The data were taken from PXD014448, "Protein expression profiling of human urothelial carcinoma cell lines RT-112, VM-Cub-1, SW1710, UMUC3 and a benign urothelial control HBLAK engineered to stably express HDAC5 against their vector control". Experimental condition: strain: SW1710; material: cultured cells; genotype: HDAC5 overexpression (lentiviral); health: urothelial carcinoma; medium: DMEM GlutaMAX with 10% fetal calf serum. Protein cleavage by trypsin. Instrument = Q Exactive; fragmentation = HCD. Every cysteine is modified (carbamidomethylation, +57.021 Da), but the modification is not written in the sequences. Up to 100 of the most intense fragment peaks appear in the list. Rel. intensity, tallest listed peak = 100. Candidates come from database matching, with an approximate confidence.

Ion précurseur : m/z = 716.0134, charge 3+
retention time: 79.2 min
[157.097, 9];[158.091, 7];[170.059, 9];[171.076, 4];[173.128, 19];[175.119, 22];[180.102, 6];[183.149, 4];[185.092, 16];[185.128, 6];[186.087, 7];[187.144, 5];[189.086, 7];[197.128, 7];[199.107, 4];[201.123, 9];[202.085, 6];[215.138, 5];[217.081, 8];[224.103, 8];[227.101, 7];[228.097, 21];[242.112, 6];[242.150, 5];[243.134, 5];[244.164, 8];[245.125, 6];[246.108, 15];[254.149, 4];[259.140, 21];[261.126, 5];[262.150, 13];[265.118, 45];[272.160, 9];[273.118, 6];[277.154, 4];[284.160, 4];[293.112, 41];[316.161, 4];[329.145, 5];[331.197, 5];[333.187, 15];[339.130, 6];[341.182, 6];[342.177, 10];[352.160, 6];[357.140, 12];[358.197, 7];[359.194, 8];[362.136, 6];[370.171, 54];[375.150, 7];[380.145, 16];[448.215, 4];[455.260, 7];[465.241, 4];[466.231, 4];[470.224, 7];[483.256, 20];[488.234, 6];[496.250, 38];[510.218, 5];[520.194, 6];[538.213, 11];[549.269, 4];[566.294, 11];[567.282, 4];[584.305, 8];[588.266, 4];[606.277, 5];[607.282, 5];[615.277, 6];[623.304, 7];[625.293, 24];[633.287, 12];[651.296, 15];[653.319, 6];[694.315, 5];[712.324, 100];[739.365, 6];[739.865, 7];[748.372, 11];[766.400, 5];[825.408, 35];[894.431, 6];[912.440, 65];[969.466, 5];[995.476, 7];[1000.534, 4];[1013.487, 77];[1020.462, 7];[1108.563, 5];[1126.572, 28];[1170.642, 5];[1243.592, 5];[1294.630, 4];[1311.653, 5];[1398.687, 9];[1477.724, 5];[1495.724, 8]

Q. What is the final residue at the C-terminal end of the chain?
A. It is arginine (R).

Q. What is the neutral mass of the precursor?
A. Neutral mass: 2145.018 Da; formula: (m/z − 1.00728) × 3.

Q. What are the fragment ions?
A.
157.10  internal-PS-CO
158.09  y1-NH3
171.08  internal-TS-H2O
173.13  internal-SL-CO
175.12  y1
185.09  internal-PS
185.13  internal-AL
186.09  internal-GQ
187.14  internal-LT-CO
189.09  internal-TS
197.13  internal-LT-H2O
201.12  internal-SL
215.14  internal-LT
217.08  internal-ES
224.10  internal-PSG-H2O
228.10  internal-SSA-H2O
242.11  internal-PSG
242.15  internal-QL
245.13  y2-NH3
246.11  internal-SSA
254.15  internal-SAL-H2O
262.15  y2
265.12  a2
272.16  internal-SAL
273.12  internal-SGQ
293.11  b2
316.16  y3-NH3
333.19  y3
359.19  internal-SSAL
362.14  b3-H2O
370.17  internal-PSGQ
375.15  internal-ESSA
380.15  b3
448.22  y8-NH3(2+)
483.26  internal-PSGQL
496.25  y4
510.22  a5
538.21  b5
584.31  internal-PSGQLT
607.28  y5-H2O
623.30  a6
625.29  y5
633.29  b6-H2O
651.30  b6
694.32  y6-H2O
712.32  y6
739.37  y14-H2O(2+)
739.87  y14-NH3(2+)
748.37  y14(2+)
825.41  y7
894.43  y8-H2O
912.44  y8
995.48  y9-H2O
1013.49  y9
1020.46  b10
1108.56  y10-H2O
1126.57  y10
1294.63  y12-NH3
1311.65  y12
1398.69  y13
1477.72  y14-H2O
1495.72  y14

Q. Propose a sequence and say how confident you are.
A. YESSALPSGQLTSLSEYASR (99%)